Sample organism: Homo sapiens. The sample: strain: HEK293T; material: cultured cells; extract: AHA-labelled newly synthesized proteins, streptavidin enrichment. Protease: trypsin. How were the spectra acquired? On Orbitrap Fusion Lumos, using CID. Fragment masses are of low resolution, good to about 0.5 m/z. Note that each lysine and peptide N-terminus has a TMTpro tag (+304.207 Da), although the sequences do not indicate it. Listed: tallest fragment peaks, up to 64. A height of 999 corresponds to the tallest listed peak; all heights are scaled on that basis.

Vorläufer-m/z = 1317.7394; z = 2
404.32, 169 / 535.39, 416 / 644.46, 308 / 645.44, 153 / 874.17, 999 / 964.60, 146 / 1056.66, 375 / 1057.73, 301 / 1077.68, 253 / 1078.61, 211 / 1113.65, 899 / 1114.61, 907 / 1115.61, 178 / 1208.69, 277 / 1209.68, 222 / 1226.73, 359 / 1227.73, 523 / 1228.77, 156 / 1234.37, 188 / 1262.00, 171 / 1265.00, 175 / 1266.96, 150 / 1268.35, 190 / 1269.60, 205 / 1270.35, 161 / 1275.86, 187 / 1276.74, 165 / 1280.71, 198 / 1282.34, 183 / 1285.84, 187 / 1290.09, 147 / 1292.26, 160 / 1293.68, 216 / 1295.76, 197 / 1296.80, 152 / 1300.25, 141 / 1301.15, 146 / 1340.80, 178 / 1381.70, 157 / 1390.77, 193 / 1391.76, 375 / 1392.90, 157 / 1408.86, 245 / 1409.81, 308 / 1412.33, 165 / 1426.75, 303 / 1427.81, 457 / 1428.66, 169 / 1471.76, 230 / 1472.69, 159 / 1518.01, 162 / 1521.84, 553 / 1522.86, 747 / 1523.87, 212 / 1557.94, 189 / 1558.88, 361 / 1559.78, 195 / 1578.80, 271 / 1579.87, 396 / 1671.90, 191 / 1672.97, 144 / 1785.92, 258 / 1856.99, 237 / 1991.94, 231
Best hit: VMPFANLMSLLGPSIDSVAVLR, probability 90%
Precursor mass error: +1.3 ppm | Backbone bonds with an ion: 10 of 21 | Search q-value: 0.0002
Fragment ions: 404.32: b1, 535.39: b2, 644.46: y6, 645.44: y6 M+1, 964.60: b6, 1056.66: y10, 1057.73: y10 M+1, 1077.68: b7, 1078.61: b7 M+1, 1113.65: y11, 1208.69: b8, 1226.73: y12, 1295.76: b9, 1296.80: b9 M+1, 1390.77: b10-H2O, 1391.76: b10-NH3, 1392.90: b10-NH3 M+1, 1408.86: b10 or y14-H2O, 1409.81: y14-NH3, 1426.75: y14, 1521.84: b11, 1557.94: y15, 1578.80: b12